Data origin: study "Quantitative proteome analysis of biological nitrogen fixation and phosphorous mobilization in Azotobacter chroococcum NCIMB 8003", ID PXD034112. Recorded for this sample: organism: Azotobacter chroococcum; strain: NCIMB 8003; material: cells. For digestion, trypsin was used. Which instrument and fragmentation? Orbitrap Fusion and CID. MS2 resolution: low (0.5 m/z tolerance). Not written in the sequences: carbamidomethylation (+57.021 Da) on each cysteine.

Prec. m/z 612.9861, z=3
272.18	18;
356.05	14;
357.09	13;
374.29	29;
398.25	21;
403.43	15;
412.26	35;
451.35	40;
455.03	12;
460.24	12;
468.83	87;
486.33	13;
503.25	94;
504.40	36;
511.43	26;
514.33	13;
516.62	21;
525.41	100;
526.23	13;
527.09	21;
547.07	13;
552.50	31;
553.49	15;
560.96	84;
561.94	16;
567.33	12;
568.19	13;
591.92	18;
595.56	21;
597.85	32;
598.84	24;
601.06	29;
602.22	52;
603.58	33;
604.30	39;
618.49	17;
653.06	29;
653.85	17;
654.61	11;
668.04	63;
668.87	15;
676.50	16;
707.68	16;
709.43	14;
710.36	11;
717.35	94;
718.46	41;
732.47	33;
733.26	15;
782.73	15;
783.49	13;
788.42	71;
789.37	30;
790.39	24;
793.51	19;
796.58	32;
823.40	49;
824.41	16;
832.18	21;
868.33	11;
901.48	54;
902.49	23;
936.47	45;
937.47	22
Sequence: NSHEQNIILADVEQAR (almost certain, 99%)
Precursor mass error: +13.0 ppm
Explained intensity: 61%
Cleavages seen: 9 of 15
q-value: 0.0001
Observed mass: 1835.936 Da
Order not shown by the fragments: N1-I7
Peak labels:
525.41 → b9++
503.25 → y4
717.35 → y6
468.83 → b8++
560.96 → b10++
788.42 → y7
668.04 → b12++
901.48 → y8
602.22 → y5
823.40 → b7
936.47 → b8
718.46 → y6 13C
451.35 → y8++
504.40 → y4 13C
412.26 → b7++
732.47 → b13++
796.58 → b14++
789.37 → y7 13C
374.29 → y3
902.49 → y8 13C
937.47 → b8 13C
832.18 → b15++
618.49 → b11++
824.41 → b7 13C